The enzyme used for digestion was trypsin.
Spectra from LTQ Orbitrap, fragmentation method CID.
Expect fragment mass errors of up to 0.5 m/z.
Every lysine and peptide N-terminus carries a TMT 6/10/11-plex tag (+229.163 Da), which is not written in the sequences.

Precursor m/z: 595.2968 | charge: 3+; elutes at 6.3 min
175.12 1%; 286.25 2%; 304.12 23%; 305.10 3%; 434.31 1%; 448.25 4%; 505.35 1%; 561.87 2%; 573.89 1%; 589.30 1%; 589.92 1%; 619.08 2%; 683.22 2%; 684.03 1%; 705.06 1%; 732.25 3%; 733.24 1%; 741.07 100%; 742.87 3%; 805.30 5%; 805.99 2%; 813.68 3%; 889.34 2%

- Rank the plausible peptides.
  1. ERGPPEGGLNEDER (confident, 99%)

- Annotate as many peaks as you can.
  741.07 is b12 2+; 304.12 is y2; 805.30 is b13 2+; 448.25 is b6 2+; 619.08 is b10 2+; 683.22 is b11 2+; 561.87 is b9 2+; 889.34 is y8